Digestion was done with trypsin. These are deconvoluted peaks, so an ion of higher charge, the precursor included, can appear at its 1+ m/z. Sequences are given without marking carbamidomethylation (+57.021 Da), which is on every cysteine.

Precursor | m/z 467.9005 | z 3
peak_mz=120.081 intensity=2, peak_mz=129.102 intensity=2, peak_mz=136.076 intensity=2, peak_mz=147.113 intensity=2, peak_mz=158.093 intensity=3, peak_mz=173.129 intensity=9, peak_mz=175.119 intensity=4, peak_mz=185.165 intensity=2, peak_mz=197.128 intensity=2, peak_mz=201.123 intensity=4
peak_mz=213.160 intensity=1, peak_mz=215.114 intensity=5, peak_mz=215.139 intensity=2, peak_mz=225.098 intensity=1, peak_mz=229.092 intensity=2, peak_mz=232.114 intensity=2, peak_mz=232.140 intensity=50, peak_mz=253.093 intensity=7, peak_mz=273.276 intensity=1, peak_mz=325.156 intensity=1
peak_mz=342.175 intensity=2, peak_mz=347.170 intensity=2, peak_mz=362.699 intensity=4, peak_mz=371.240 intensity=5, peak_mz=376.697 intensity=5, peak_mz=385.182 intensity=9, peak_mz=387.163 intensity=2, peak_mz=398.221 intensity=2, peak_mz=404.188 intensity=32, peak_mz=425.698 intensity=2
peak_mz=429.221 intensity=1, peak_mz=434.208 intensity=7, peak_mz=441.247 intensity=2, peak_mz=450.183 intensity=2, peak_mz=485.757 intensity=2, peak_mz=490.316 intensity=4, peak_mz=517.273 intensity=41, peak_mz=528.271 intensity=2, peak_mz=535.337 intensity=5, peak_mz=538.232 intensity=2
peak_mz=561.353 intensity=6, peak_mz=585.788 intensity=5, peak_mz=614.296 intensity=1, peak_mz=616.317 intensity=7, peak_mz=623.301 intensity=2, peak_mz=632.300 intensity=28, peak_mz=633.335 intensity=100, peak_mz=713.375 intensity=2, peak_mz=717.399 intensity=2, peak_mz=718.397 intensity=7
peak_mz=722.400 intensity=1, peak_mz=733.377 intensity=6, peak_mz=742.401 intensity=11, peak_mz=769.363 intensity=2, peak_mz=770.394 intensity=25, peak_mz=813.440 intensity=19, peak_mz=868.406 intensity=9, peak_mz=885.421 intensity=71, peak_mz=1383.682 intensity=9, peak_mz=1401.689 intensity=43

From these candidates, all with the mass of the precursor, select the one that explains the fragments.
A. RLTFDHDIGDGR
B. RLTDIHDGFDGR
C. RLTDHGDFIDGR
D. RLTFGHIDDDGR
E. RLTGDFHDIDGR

Result: A, RLTFDHDIGDGR. How many b and y ions match? 15 for A, 8 for B, 8 for C, 8 for D and 8 for E.

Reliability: very strong, 99%
Assigned peaks: 120.081 F immonium, 158.093 y1-NH3, 175.119 y1, 197.128 int(LT-H2O), 215.114 y2-NH3, 215.139 int(LT), 225.098 int(DH-CO), 232.140 y2, 253.093 int(DH), 347.170 y3, 371.240 b3, 376.697 b6-H2O++, 385.182 y7++, 387.163 y4-NH3, 404.188 y4, 434.208 b7-H2O++, 517.273 y5, 528.271 b9++, 614.296 b11++, 623.301 y11++, 632.300 y6, 633.335 b5, 742.401 a6, 769.363 y7, 770.394 b6, 885.421 b7, 1401.689 parent